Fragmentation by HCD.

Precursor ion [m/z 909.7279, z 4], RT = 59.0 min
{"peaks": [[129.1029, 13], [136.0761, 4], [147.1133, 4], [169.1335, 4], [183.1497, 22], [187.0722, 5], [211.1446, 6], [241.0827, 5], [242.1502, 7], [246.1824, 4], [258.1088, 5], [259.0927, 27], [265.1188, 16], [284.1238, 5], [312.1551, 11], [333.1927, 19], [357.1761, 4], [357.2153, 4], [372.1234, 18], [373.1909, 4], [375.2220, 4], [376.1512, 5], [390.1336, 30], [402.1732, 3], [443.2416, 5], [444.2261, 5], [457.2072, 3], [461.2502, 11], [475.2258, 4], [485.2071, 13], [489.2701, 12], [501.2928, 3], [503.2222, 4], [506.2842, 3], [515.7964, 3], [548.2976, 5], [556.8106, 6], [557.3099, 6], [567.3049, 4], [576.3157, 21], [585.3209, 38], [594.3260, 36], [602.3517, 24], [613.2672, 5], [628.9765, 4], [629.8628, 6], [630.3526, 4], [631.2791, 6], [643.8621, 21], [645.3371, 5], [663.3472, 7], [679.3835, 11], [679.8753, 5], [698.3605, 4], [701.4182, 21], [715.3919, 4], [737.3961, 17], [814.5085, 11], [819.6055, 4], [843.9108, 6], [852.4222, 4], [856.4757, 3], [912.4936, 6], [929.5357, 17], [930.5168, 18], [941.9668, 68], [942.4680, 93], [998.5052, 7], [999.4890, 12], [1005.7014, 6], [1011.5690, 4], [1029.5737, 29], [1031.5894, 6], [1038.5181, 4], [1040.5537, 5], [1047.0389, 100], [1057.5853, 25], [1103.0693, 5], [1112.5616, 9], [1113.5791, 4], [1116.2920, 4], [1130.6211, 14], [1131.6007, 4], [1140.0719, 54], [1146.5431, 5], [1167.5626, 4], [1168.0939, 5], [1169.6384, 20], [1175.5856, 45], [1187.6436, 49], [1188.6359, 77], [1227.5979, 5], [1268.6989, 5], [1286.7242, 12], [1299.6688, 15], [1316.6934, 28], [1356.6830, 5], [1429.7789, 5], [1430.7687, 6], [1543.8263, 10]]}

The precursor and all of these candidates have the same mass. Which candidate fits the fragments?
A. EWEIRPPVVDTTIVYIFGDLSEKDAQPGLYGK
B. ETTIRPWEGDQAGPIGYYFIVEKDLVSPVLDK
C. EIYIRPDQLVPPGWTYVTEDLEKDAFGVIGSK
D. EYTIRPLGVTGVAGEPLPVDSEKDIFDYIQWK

D fits best.

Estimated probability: 99%
Peak labels: 147.1133 [y1] | 333.1927 [y2] | 461.2502 [y3] | 737.3961 [y5] | 852.4222 [y6] | 999.4890 [y7] | 1112.5616 [y8] | 1227.5979 [y9] | 843.9108 [y13(2+)] | 941.9668 [y15(2+)] | 998.5052 [y16(2+)] | 1047.0389 [y17(2+)] | 698.3605 [y17(3+)] | 1140.0719 [y19(2+)] | 1175.5856 [y20(2+)] | 663.3472 [b5] | 930.5168 [b8] | 1029.5737 [b9] | 1130.6211 [b10] | 1187.6436 [b11] | 594.3260 [b11(2+)] | 1286.7242 [b12] | 643.8621 [b12(2+)] | 679.3835 [b13(2+)] | 1543.8263 [b15] | 129.1029 [y1-H2O] | 443.2416 [y3-H2O] | 444.2261 [y3-NH3] | 557.3099 [y4-NH3] | 1038.5181 [y17-NH3(2+)] | 376.1512 [b3-H2O] | 645.3371 [b5-H2O] | 912.4936 [b8-H2O] | 1011.5690 [b9-H2O] | 506.2842 [b9-H2O(2+)] | 1113.5791 [b10-NH3] | 556.8106 [b10-H2O(2+)] | 1169.6384 [b11-H2O] | 585.3209 [b11-H2O(2+)] | 1268.6989 [b12-H2O] | 265.1188 [a2] | 183.1497 [PL-CO internal] | 187.0722 [GE internal] | 211.1446 [PL internal] | 242.1502 [IQ internal] | 258.1088 [AGE internal] | 284.1238 [GEP internal] | 312.1551 [PVD internal] | 357.1761 [VAGE internal] | 357.2153 [KDI internal] | 136.0761 [immonium Y] | 942.4680 [y15(2+) isotope]
Further peaks fit a co-eluting peptide: EEMLQMQDIVLNEVK/2 at m/z 909.96, with 246.1824 [y2] | 259.0927 [b2] | 375.2220 [y3] | 390.1336 [b3] | 489.2701 [y4] | 602.3517 [y5] | 631.2791 [b5] | 701.4182 [y6] | 814.5085 [y7] | 929.5357 [y8] | 1057.5853 [y9] | 1188.6359 [y10] | 1316.6934 [y11] | 1429.7789 [y12]